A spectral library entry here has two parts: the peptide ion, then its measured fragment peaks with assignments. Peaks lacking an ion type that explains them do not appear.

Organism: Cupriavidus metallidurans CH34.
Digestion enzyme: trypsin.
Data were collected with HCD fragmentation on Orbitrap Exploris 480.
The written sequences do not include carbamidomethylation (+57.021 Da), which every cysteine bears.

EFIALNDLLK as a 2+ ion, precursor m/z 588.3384
129.102 37 y1-H2O
130.087 20 y1-NH3
147.113 36 y1
242.187 8 y2-H2O
249.123 100 a2
259.107 14 b2-H2O
260.197 26 y2
277.118 38 b2
343.161 34 int(LND)
372.193 18 b3-H2O
373.282 11 y3
414.197 23 int(ALND)
443.228 6 b4-H2O
456.244 15 int(LNDL)
488.309 8 y4
602.352 22 y5
715.431 35 y6
786.471 61 y7
899.560 24 y8
Est. probability: 0.99

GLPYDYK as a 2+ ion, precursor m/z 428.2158
129.102 48 y1-H2O
130.086 13 y1-NH3
136.076 14 immonium Y
143.118 100 a2
147.113 48 y1
171.113 15 b2
292.166 4 y2-H2O
310.176 54 y2
343.162 27 y5 2+
376.149 57 int(PYD)
425.206 14 y3
588.265 23 y4
685.320 24 y5
Est. probability: 0.99